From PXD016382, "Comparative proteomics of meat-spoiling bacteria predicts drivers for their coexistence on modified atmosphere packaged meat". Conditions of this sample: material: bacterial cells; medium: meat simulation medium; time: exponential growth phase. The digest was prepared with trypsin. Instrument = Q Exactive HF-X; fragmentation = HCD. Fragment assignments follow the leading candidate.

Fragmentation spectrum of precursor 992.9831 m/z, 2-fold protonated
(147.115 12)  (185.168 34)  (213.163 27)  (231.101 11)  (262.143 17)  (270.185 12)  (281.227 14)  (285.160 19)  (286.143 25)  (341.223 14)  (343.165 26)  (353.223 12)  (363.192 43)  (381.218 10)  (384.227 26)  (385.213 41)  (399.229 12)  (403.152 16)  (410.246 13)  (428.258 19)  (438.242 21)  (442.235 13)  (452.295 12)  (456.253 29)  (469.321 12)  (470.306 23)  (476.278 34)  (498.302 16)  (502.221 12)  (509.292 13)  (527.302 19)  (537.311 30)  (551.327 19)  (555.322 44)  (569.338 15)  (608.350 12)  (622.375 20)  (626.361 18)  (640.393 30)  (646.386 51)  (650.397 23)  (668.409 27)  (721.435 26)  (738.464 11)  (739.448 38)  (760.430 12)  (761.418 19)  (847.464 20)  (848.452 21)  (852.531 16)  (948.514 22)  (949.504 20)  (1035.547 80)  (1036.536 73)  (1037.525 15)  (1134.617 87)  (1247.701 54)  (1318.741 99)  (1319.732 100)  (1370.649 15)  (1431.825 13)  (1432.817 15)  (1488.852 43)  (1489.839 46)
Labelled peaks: 403.152 is b4; 1370.649 is y12; 147.115 is y1; 502.221 is b5; 231.101 is b2
Proposed peptide: TEGDVIDAFQSMVEQTSK
Probability correct: 0.90
Modifications: none
Chemical formula: C83H133N21O33S
Monoisotopic mass: 1983.9095 Da
Protein match: UDP-N-acetylmuramate--L-alanine ligase (murC, A0A1D2KZZ0)
Protein's organism: Brochothrix thermosphacta
Precursor neutral mass: 1983.952 Da
Residues whose order the peaks leave open: T1-E2, G3-D4, D7-S17